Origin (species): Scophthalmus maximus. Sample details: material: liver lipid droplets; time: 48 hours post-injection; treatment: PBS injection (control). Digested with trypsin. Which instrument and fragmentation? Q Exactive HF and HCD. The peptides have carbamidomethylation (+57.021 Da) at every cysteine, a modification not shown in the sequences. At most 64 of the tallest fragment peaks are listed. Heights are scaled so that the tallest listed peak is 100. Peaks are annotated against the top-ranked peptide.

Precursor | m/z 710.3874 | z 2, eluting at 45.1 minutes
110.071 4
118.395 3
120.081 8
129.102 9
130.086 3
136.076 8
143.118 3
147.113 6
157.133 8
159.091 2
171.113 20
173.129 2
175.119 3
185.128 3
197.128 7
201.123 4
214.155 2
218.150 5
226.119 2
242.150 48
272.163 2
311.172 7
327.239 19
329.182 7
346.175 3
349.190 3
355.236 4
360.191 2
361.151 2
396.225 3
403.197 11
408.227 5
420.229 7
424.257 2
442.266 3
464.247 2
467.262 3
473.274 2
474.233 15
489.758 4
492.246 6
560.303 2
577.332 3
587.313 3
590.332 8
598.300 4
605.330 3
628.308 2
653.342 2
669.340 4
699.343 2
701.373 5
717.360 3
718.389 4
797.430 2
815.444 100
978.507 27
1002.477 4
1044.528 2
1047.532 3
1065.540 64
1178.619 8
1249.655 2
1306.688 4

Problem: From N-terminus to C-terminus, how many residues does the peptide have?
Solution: 14 amino acid residues.

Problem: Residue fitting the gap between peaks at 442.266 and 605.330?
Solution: A difference of 163.064 is observed; it matches tyrosine (Y), residue mass 163.063.

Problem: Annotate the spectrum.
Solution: 147.113 y1 +K, 218.150 y2 +A, 349.190 y3 +M, 420.229 y4 +A, 590.332 y6 +GL, 718.389 y7 +Q, 815.444 y8 +P, 408.227 y8^2+, 978.507 y9 +Y, 489.758 y9^2+, 1065.540 y10 +S, 1178.619 y11 +I, 1249.655 y12 +A, 1306.688 y13 +G, 171.113 b2 +LG, 242.150 b3 +A, 355.236 b4 +I, 442.266 b5 +S, 605.330 b6 +Y, 129.102 y1-18, 130.086 y1-17, 201.123 y2-17, 403.197 y4-17, 1047.532 y10-18, 424.257 b5-18, 587.313 b6-18, 143.118 a2, 214.155 a3, 327.239 a4, 577.332 a6, 157.133 internal AI-28, 185.128 internal AI, 226.119 internal PQ, 272.163 internal AIS, 329.182 internal GAIS, 396.225 internal PQGL, 467.262 internal PQGLA, 598.300 internal PQGLAM, 136.076 imm Y

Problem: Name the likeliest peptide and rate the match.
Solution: LGAISYPQGLAMAK
Confidence in the match: 0.99

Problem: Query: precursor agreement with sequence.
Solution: Expected m/z 710.3869; deviation +0.8 ppm.

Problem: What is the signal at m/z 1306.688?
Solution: m/z 1306.688, ion y13, the last 13 residues (GAISYPQGLAMAK), charge 1+.